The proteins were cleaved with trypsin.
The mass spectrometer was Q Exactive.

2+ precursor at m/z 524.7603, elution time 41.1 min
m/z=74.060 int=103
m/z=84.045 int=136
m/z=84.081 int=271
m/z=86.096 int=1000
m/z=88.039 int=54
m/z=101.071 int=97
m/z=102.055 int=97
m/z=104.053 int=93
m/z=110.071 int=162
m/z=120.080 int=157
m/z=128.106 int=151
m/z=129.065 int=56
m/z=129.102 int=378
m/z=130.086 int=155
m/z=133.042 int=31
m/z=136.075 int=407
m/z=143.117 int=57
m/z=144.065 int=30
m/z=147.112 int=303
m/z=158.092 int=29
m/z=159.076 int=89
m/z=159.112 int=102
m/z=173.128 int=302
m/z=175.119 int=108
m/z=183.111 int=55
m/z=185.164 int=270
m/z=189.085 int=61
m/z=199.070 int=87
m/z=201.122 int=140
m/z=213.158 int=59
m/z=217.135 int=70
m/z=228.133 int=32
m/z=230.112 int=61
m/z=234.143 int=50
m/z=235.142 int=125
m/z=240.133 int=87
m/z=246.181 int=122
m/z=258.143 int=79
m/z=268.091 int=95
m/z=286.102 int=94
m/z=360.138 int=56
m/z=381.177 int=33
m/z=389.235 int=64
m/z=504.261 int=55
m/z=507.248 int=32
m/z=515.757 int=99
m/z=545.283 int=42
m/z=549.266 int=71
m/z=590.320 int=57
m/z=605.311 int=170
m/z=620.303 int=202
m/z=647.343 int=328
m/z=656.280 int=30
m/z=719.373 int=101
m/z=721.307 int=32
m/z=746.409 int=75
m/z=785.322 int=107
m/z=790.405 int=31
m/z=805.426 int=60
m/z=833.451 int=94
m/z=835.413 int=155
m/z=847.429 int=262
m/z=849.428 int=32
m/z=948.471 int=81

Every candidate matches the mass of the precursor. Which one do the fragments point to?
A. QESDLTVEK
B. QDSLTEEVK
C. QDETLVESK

B. Number of matched b and y ions: 1 for A, 5 for B and 3 for C.

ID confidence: 0.99
Matched peaks:
ion	m/z
y1	147.112
y2	246.181
y4	504.261
y5	605.311
y7	805.426
y1-H2O	129.102
y1-NH3	130.086
b6-H2O	656.280
b7-H2O	785.322
a1	101.071
p-H2O^2	515.757
internal TEE	360.138
imm(T)	74.060
imm(E-H2O)	84.045
imm(K-NH3)	84.081
imm(L/I)	86.096
imm(D)	88.039
imm(E)	102.055
Probably co-isolated: VTGAVAC[Carbamidomethyl]LEK (2+, m/z 524.28): b2 201.122, b3 258.143, y3 389.235, y4 549.266, y5 620.303, y6 719.373, y7 790.405, y8 847.429, y9 948.471